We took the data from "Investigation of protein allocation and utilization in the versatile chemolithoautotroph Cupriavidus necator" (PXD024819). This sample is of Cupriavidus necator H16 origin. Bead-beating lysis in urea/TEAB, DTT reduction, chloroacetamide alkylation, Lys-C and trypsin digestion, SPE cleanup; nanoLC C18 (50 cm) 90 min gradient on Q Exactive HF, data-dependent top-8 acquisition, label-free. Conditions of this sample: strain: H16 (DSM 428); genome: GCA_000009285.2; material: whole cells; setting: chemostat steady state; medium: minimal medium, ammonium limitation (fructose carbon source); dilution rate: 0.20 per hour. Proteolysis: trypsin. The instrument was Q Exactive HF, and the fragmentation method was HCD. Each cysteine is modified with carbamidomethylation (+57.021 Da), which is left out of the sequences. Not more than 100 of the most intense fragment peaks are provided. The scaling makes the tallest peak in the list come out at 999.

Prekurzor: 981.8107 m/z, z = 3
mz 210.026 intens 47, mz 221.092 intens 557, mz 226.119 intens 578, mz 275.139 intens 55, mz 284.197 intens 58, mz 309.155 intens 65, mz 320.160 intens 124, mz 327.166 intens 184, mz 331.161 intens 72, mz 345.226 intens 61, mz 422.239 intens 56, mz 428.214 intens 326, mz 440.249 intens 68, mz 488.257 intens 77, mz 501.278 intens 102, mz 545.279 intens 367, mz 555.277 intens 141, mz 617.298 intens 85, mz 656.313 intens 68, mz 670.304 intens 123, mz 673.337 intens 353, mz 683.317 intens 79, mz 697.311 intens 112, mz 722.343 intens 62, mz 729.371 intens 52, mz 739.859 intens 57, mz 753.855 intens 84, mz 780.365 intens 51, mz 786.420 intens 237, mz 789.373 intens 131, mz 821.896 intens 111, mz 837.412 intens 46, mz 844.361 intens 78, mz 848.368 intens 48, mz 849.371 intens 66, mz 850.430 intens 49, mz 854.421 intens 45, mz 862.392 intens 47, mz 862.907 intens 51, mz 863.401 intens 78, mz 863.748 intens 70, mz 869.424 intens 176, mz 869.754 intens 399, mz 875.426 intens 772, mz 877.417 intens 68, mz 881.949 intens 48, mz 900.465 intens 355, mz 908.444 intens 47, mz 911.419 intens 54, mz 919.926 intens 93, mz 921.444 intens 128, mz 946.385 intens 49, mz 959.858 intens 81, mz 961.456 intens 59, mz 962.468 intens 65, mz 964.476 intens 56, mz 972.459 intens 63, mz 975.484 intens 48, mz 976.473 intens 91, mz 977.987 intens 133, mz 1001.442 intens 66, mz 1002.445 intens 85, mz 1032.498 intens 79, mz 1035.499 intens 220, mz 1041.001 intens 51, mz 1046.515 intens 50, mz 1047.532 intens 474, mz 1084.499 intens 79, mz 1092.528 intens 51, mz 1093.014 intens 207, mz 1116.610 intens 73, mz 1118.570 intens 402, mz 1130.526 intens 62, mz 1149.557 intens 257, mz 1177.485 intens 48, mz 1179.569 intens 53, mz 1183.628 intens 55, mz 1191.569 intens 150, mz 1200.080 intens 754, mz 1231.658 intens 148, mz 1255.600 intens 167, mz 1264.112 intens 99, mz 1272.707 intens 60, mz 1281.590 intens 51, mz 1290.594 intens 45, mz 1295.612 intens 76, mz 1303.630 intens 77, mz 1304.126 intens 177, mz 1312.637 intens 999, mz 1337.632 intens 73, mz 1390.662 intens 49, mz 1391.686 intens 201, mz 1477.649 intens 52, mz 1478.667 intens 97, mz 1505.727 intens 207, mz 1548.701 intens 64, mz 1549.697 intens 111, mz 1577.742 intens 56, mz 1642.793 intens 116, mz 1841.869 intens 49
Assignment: YGVPQTLDDLAQHNCLAFNLQGGQQR - confident
Modified residues: only the fixed ones | Elemental formula: C126H195N39O41S | Error: +0.3 ppm | Explained intensity: 66% | Bond coverage: 19 of 25 | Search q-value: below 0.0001 | Protein match: LysR family transcriptional regulator (H16_A3596, Q0K5R7) | Location: 175-200 | Organism: Cupriavidus necator | Measured neutral mass: 2942.410 Da | Order not shown by the fragments: Y1-G2, Q5-T6, A11-Q12, G23-R26
What each peak is:
b2: 221.092
int. PQ: 226.119
int. PQT-H2O: 309.155
b3: 320.160
int. PQT: 327.166
int. DLAQ: 428.214
int. PQTL: 440.249
y4: 488.257
int. PQTLD: 555.277
y6-NH3: 656.313
int. PQTLDD: 670.304
y6: 673.337
y7: 786.420
y14++: 821.896
b15-NH3++: 848.368
y23+++: 875.426
y15-NH3++: 877.417
y8: 900.465
y24+++: 908.444
y16++: 921.444
y17++: 977.987
y18++: 1035.499
y9: 1047.532
y19-NH3++: 1084.499
y19++: 1093.014
y10: 1118.570
y20++: 1149.557
b21-NH3++: 1191.569
b21++: 1200.080
y11: 1231.658
y22-NH3++: 1255.600
y22++: 1264.112
y23-H2O++: 1303.630
y23-NH3++: 1304.126
y23++: 1312.637
y12: 1391.686
y13: 1505.727
y14: 1642.793
y16: 1841.869